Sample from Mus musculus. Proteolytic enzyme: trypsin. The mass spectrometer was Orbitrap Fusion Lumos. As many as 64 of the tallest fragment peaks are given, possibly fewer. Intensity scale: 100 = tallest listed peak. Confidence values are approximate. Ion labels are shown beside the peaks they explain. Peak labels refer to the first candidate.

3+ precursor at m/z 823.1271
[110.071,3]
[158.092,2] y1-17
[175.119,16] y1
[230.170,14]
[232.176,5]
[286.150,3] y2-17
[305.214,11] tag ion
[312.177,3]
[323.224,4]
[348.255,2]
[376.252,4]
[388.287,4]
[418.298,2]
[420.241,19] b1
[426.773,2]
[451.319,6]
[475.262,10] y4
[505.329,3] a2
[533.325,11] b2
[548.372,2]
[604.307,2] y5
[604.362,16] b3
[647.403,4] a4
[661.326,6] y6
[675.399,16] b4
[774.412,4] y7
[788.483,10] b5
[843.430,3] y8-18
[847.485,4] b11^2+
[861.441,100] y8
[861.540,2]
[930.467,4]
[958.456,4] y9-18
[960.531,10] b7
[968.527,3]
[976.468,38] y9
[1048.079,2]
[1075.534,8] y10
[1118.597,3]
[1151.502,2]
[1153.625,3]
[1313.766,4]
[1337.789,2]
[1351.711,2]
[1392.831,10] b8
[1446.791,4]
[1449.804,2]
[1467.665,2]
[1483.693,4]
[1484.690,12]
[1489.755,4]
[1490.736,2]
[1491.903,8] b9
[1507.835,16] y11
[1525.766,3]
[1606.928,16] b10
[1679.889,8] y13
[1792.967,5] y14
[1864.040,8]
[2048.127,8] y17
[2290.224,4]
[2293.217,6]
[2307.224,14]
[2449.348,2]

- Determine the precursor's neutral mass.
  By the relation M = (m/z − 1.00728) × 3, M is 2466.359 Da.

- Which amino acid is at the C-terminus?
  Arginine, written R.

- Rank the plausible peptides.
  [+304.2071]-DLAALGDK[+304.2071]VN[+0.9840]SLGETAQR
P(correct): 0.99

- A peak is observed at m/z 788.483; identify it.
  The peak at m/z 788.483 is b5: the first 5 residues (DLAAL), charge 1+.

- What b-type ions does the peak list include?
  b1, b2, b3, b4, b5, b7, b8, b9, b10 and b11.

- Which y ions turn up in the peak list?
  y1, y4, y5, y6, y7, y8, y9, y10, y11, y13, y14 and y17.